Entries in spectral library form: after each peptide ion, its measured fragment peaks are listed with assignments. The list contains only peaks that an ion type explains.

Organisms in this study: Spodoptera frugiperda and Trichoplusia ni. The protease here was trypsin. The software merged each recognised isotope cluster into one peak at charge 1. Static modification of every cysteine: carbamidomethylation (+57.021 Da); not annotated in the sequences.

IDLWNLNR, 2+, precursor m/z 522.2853
m/z 159.092; ab 13; annotation imm W
m/z 175.119; ab 6; annotation y1
m/z 201.124; ab 27; annotation a2
m/z 229.119; ab 34; annotation b2
m/z 272.136; ab 3; annotation y2-NH3
m/z 272.177; ab 6; annotation internal LW-CO
m/z 289.162; ab 9; annotation y2
m/z 300.171; ab 6; annotation internal LW
m/z 342.202; ab 7; annotation b3
m/z 343.175; ab 3; annotation y5-NH3 2+
m/z 402.246; ab 13; annotation y3
m/z 499.264; ab 7; annotation y4-NH3
m/z 513.774; ab 3; annotation prec-NH3 2+
m/z 516.289; ab 69; annotation y4
m/z 642.329; ab 3; annotation b5
m/z 702.369; ab 100; annotation y5
m/z 815.453; ab 78; annotation y6
m/z 912.473; ab 3; annotation y7-H2O
m/z 930.481; ab 99; annotation y7
Conf.: 0.99

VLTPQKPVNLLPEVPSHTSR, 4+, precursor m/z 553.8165
m/z 185.165; ab 16; annotation a2
m/z 199.108; ab 3; annotation internal TP
m/z 213.160; ab 13; annotation b2
m/z 215.140; ab 2; annotation internal LT
m/z 226.119; ab 2; annotation internal PQ
m/z 227.103; ab 12; annotation internal PE
m/z 314.208; ab 4; annotation b3
m/z 326.171; ab 8; annotation internal PEV
m/z 354.215; ab 3; annotation internal PQK
m/z 424.257; ab 3; annotation internal PVNL
m/z 500.260; ab 3; annotation y4
m/z 537.338; ab 3; annotation internal PVNLL
m/z 587.290; ab 4; annotation y5
m/z 664.381; ab 2; annotation internal PQKPVN
m/z 684.344; ab 60; annotation y6
m/z 783.413; ab 16; annotation y7
m/z 845.528; ab 4; annotation b8-H2O
m/z 912.456; ab 6; annotation y8
m/z 977.583; ab 3; annotation b9
m/z 1009.508; ab 100; annotation y9
m/z 1090.666; ab 3; annotation b10
m/z 1122.593; ab 5; annotation y10
m/z 1899.044; ab 5; annotation y17
Conf.: 0.99

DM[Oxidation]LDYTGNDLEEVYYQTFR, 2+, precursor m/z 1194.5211
m/z 136.075; ab 11; annotation imm Y
m/z 263.070; ab 87; annotation b2
m/z 491.183; ab 26; annotation b4
m/z 714.367; ab 30; annotation y5
m/z 877.425; ab 84; annotation y6
m/z 976.504; ab 28; annotation y7
m/z 1105.534; ab 50; annotation y8
m/z 1234.585; ab 32; annotation y9
m/z 1633.736; ab 99; annotation y13
m/z 1734.788; ab 100; annotation y14
m/z 1897.853; ab 48; annotation y15
Conf.: 0.99